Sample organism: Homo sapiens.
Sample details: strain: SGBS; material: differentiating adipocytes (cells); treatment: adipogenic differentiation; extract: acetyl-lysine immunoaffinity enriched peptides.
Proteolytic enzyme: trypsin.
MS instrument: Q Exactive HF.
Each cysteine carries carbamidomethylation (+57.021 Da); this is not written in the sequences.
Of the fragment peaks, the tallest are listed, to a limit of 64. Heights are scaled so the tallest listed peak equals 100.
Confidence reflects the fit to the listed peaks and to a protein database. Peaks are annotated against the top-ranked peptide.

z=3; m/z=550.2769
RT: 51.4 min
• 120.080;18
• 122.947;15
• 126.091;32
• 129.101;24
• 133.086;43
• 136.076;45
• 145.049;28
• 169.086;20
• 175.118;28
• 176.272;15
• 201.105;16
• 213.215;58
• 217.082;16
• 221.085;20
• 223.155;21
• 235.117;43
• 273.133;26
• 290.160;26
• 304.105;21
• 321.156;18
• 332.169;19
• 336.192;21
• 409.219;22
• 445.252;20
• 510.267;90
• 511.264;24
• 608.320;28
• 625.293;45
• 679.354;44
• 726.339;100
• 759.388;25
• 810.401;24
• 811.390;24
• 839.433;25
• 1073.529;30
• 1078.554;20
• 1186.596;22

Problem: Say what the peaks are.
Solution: 175.118 -> y1 +R | 409.219 -> y3 +AY | 510.267 -> y4 +T | 625.293 -> y5 +D | 726.339 -> y6 +T | 839.433 -> y7 +I | 1073.529 -> y9 +YA | 1186.596 -> y10 +I | 759.388 -> y13++ +PPH | 810.401 -> b7 | 321.156 -> y2-NH3 | 201.105 -> a2 | 217.082 -> int(TD) | 235.117 -> int(PH) | 332.169 -> int(PPH) | 445.252 -> int(PPHI) | 511.264 -> int(PHIY) | 608.320 -> int(PPHIY) | 679.354 -> int(PPHIYA) | 136.076 -> immonium Y

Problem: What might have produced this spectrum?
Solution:
* MPPHIYAITDTAYR - very high

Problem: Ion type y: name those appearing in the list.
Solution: y1, y3, y4, y5, y6, y7, y9, y10 and y13.